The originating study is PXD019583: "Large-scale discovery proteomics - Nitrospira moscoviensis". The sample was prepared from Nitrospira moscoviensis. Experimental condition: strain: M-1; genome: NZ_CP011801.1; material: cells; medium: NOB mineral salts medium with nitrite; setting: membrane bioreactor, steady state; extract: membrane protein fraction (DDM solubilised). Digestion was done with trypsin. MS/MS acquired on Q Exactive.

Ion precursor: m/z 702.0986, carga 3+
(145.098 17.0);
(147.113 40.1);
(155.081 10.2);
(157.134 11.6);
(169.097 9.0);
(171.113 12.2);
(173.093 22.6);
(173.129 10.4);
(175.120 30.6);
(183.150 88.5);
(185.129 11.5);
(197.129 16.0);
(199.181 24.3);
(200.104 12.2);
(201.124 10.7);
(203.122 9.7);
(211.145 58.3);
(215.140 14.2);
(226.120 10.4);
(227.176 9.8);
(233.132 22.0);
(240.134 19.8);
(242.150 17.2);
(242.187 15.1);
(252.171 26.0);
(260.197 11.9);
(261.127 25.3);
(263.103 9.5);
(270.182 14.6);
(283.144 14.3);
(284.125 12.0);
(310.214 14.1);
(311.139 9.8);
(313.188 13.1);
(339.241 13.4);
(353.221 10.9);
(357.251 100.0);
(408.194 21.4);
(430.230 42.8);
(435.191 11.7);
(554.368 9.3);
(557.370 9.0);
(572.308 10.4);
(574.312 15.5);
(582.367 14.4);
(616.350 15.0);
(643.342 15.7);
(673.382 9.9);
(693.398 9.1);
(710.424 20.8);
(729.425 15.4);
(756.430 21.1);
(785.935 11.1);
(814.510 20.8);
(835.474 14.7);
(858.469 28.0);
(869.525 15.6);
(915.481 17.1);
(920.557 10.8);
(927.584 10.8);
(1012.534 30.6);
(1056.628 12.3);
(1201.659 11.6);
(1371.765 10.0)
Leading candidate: [+27.9949]-KIQLAQPIKELGTVTVPIK (prob. 0.70)
Peak assignments: y1 at 147.113, y2 at 260.197, y3 at 357.251, y5 at 557.370, y8 at 814.510, y9 at 927.584, y10 at 1056.628, b2 at 270.182, b5 at 582.367, b6 at 710.424, b8 at 920.557, y3-H2O at 339.241, b2-H2O at 252.171, b6-NH3 at 693.398, a2 at 242.187, a5 at 554.368, int VPI at 310.214, int QLA at 313.188